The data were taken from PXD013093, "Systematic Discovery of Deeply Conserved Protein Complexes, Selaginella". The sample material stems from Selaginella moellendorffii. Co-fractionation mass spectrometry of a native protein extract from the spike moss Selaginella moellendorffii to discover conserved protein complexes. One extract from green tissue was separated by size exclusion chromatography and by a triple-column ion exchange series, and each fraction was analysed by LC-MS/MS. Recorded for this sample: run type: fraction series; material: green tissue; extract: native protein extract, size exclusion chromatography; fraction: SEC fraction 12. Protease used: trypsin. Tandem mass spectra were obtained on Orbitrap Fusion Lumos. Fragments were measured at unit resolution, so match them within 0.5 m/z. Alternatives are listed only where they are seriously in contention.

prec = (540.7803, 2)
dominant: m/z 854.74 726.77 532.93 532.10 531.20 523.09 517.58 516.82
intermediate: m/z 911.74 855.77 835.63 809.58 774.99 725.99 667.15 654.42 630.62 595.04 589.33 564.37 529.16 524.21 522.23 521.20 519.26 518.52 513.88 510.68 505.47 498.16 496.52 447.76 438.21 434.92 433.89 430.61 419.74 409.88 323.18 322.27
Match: MGDFLSLAAR (confidence 90%)
PTMs: none
Elemental formula: C47H77N13O14S
Precursor error: +2.5 ppm
Share of listed intensity explained: 18%
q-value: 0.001
Protein match: Transportin-1 (SELMODRAFT_175519, D8RYY9)
Labelled peaks:
430.61  y4
532.10  prec-H2O++
564.37  b5
630.62  y6
835.63  b8